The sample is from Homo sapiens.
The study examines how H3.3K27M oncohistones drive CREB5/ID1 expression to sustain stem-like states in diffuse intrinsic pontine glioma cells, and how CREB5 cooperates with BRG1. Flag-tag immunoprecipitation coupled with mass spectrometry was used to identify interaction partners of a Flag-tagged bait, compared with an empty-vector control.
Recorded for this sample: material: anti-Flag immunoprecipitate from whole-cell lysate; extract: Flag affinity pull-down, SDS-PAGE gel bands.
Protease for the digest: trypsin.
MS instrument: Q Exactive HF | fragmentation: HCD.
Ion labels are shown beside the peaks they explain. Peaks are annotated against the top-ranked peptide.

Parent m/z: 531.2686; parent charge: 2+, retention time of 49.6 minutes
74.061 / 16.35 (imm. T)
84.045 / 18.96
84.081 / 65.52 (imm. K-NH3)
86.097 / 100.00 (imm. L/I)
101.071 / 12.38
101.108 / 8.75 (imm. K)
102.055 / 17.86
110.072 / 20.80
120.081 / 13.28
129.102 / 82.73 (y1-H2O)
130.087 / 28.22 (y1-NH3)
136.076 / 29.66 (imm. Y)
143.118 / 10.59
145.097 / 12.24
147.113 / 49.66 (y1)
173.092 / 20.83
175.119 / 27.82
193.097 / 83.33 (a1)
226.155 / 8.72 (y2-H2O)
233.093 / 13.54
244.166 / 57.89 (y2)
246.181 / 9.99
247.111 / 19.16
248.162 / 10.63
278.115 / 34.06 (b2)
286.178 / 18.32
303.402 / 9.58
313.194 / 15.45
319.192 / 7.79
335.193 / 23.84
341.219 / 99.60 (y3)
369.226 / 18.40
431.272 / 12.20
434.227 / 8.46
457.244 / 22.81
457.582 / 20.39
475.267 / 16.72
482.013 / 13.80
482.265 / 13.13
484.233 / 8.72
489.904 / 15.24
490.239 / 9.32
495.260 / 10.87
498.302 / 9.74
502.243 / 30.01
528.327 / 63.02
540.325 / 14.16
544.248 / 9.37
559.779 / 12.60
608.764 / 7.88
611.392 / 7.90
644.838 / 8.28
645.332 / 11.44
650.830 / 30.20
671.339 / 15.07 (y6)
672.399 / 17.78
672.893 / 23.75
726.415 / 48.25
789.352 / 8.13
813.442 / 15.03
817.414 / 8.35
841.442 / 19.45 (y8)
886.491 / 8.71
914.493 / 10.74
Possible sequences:
- [Carbamidomethyl]-YGINTDPPK | 0.90
Mods: carbamidomethylation on the N-terminus
Calculated mass: 1060.5189 Da
Matched intensity: 47%
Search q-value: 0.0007
Protein match: Splicing factor 3B subunit 6 (SF3B6, Q9Y3B4)
Protein positions: 117-125
Precursor neutral mass: 1060.523 Da